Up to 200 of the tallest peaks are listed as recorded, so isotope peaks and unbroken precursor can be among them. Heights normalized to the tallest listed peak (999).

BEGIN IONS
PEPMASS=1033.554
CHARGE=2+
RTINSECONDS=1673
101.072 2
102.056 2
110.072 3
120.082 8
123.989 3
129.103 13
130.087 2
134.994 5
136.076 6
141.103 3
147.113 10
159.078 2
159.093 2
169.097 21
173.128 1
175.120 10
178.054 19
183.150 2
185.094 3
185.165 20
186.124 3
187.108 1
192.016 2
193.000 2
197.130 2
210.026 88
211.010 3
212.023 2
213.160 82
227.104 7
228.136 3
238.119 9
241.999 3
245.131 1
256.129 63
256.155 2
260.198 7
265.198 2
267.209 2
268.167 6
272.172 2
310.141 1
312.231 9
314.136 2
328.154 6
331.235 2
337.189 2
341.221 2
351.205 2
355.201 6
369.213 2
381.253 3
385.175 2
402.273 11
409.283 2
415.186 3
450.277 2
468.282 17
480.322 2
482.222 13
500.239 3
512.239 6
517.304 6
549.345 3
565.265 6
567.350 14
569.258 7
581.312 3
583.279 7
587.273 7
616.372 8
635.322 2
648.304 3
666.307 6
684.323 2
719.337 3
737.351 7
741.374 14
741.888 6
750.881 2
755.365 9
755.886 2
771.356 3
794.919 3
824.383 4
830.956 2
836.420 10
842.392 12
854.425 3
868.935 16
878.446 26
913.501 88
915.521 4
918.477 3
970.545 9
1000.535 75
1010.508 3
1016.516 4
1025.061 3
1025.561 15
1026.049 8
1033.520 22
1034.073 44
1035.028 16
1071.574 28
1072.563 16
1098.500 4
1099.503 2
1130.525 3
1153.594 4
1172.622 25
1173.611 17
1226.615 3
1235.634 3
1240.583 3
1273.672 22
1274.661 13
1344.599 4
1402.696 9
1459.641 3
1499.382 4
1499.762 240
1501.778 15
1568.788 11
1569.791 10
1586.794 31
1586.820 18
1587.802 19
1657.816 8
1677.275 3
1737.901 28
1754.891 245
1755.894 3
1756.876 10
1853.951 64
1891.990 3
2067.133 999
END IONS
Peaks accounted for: 102.056 (imm E); 129.103 (y1-H2O); 130.087 (y1-NH3); 141.103 (internal PA-CO); 147.113 (y1); 159.078 (internal AS); 169.097 (internal PA); 185.094 (internal SP); 185.165 (a2); 197.130 (internal VP); 213.160 (b2); 227.104 (internal PE); 238.119 (internal PAS-H2O); 256.129 (internal PAS); 260.198 (y2); 268.167 (internal VPA); 310.141 (internal PET-H2O); 312.231 (b3); 314.136 (internal SPE); 328.154 (internal PET); 331.235 (y3); 355.201 (internal VPAS); 385.175 (internal ASPE); 402.273 (y4); 409.283 (b4); 415.186 (internal SPET); 480.322 (b5); 500.239 (internal PETTA); 512.239 (internal PAEVD); 517.304 (y5); 549.345 (b6-H2O); 567.350 (b6); 587.273 (internal PETTAS); 616.372 (y6); 741.374 (y15-H2O^2); 868.935 (y18-H2O^2); 913.501 (y9); 918.477 (y19-H2O^2); 1000.535 (y10); 1071.574 (y11); 1172.622 (y12); 1273.672 (y13); 1402.696 (y14); 1499.762 (y15); 1568.788 (y16-H2O); 1569.791 (y16-H2O iso1); 1586.794 (y16); 1587.802 (y16 iso1); 1657.816 (y17); 1754.891 (y18); 1755.894 (y18 iso1); 1853.951 (y19)
Ranking: {"IVVPASPETTASPAEVDAALK": 0.99}
Mods: none; Molecular formula: C91H152N22O32; Theoretical neutral mass: 2065.0943 Da; Share of listed intensity explained: 43%; Backbone bonds with an ion: 17 of 20; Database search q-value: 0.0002; Taxon: Acanthamoeba castellanii; Observed mass: 2065.093 Da

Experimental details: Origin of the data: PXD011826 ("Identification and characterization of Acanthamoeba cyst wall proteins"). The material is from Acanthamoeba castellanii str. Neff. Experimental condition: strain: Neff; material: purified mature cyst walls. Digestion enzyme: trypsin.